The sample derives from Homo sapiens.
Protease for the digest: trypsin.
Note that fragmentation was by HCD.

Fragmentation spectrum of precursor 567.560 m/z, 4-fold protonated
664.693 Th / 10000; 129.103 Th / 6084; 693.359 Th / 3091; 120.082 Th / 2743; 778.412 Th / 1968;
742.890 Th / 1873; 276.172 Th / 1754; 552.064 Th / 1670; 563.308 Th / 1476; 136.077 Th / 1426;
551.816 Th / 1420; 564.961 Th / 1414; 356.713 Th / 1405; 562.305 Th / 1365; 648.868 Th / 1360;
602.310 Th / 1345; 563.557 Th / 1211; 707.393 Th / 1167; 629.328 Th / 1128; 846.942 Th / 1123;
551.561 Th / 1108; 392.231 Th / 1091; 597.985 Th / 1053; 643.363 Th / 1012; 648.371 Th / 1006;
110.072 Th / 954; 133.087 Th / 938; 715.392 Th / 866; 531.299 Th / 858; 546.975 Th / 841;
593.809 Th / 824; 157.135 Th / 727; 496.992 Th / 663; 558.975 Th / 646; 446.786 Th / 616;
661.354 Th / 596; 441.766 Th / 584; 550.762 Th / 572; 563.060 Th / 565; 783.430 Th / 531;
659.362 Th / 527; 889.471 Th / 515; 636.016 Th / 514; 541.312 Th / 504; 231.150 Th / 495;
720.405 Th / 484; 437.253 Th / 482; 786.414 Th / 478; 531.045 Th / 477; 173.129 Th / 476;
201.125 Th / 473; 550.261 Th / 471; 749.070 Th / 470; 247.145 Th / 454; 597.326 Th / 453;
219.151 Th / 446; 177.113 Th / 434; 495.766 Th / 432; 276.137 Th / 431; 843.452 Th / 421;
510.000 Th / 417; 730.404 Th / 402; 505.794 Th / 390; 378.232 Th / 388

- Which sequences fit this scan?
  FKSIVHAVQAGIFVERM[+15.9949]YR, 99%

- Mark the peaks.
  593.809 (y9 2+), 629.328 (y10 2+), 693.359 (y11 2+), 742.890 (y12 2+), 778.412 (y13 2+), 846.942 (y14 2+), 564.961 (y14 3+), 597.985 (y15 3+), 664.693 (y17 3+), 707.393 (y18 3+), 276.172 (b2), 356.713 (b6 2+), 392.231 (b7 2+), 441.766 (b8 2+), 505.794 (b9 2+), 541.312 (b10 2+), 597.326 (y10-CH4SO 2+), 661.354 (y11-CH4SO 2+), 551.561 (parent-CH4SO 4+), 563.060 (parent-H2O 4+), 563.308 (parent-NH3 4+), 173.129 (internal-SI-CO), 201.125 (internal-SI), 219.151 (internal-FV-CO), 247.145 (internal-FV), 437.253 (internal-SIVH), 110.072 (immonium H), 120.082 (immonium F), 136.077 (immonium Y), 551.816 (parent-CH4SO 4+ isotope), 552.064 (parent-CH4SO 4+ 2nd isotope), 563.557 (parent-NH3 4+ isotope)

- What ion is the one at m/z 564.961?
  Ion: y14 3+. m/z: 564.961. Corresponds to the last 14 residues (HAVQAGIFVERMYR), charge 3+.

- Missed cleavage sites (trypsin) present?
  2 missed, following K2 and R16.

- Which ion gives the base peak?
  m/z 664.693 is identified as y17 3+, representing the last 17 residues (SIVHAVQAGIFVERMYR), charge 3+.